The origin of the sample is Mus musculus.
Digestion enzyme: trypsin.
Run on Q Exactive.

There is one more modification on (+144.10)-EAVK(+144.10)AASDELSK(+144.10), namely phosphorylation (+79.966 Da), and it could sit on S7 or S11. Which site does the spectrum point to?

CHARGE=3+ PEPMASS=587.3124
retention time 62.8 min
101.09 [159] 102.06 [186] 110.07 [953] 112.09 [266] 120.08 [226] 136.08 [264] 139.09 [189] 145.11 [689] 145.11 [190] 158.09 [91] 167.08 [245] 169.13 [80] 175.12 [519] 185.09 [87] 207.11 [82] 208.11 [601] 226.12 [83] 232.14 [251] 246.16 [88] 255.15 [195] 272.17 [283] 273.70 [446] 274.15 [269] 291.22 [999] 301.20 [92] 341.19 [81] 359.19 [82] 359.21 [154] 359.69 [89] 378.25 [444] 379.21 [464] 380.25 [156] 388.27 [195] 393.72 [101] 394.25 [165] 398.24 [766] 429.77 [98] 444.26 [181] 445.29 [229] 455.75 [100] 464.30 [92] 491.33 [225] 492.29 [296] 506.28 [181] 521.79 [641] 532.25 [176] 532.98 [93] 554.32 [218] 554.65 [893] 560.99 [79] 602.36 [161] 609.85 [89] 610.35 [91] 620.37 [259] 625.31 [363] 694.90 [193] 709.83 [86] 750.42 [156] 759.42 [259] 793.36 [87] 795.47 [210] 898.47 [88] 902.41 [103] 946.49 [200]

The answer is S7, corresponding to (+144.10)-EAVK(+144.10)AAS(+79.97)DELSK(+144.10). The fragment evidence, y2 at 378.25, y3 at 491.33 and y4 at 620.37, agrees with S7 but not with S11.

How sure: 99%
Ions assigned:
y1: 291.22
prec-H3PO4+++: 554.65
tag ion: 145.11
b8-H3PO4++: 521.79
y2: 378.25
b1: 274.15
y4: 620.37
y3: 491.33
y8-H3PO4: 946.49
y11-H3PO4++: 694.90
E immonium: 102.06
b3: 444.26
b5++: 394.25
y4-H2O: 602.36
b6++: 429.77
y9-H3PO4++ isotope: 610.35
y5-NH3++: 359.69
y9-H3PO4++: 609.85
a1: 246.16